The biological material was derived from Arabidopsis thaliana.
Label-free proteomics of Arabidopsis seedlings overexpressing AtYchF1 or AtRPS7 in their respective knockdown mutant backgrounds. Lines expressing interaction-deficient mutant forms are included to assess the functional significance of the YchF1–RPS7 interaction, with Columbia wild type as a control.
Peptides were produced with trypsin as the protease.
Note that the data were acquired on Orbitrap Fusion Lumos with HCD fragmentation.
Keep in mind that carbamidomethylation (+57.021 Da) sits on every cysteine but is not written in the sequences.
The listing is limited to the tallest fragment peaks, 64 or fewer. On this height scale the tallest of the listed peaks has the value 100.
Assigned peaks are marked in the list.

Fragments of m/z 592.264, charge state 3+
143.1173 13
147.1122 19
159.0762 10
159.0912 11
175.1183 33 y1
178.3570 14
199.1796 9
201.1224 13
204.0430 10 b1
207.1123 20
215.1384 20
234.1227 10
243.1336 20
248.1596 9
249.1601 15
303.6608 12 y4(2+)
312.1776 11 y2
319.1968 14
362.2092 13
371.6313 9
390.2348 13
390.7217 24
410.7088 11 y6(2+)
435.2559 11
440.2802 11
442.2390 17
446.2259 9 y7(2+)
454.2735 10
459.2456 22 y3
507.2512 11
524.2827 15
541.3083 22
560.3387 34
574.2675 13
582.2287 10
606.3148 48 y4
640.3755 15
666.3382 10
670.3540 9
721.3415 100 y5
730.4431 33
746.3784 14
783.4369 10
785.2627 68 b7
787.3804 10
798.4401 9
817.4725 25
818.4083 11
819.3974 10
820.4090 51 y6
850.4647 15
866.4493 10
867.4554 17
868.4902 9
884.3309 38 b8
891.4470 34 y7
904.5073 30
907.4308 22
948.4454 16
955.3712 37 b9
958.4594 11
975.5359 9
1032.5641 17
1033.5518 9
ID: (carb)-CSGHNADVAVDFFHR (prob. 0.85); or none of these (prob. 0.15)
Molecular formula: C75H107N25O24S | Theoretical neutral mass: 1773.7642 Da | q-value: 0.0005 | Observed mass: 1773.770 Da | Order not fixed by the main ion series: S2-D7